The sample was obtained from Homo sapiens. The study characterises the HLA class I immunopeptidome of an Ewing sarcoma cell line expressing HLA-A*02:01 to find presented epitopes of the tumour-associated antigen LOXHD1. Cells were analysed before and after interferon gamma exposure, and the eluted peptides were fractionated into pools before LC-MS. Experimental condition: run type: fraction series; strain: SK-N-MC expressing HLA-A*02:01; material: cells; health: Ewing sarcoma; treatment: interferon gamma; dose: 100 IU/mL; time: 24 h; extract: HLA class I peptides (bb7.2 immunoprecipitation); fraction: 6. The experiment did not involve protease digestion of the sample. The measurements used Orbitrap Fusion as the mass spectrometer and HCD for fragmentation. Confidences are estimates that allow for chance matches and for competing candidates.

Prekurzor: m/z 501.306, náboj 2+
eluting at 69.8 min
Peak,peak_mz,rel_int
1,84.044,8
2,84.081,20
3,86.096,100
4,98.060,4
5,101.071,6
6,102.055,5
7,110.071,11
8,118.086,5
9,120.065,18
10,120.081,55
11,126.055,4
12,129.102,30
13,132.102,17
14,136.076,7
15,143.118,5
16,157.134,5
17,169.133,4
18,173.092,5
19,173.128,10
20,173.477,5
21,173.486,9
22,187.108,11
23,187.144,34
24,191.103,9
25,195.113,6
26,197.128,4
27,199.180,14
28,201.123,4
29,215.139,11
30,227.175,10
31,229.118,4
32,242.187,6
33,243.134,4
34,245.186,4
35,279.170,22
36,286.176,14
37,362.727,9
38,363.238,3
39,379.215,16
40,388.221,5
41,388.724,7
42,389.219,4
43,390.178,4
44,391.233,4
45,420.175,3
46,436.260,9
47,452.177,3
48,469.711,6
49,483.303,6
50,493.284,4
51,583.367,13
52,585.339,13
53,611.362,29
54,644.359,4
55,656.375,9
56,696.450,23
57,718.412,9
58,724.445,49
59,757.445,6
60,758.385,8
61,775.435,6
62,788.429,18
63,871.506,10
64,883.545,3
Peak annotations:
m/z 120.065: y1
m/z 191.103: y2
m/z 775.435: y8
m/z 227.175: b2
m/z 102.055: y1-H2O
m/z 173.092: y2-H2O
m/z 199.180: a2
m/z 389.219: int. PPPP
m/z 391.233: int. PPPV
m/z 585.339: int. PPPPPV
m/z 86.096: immonium L/I
Likeliest peptide: LLPPPPPVAT (confidence 75%) or TLALGGPFLL (confidence 5%)
Another sequence also explains some of the peaks.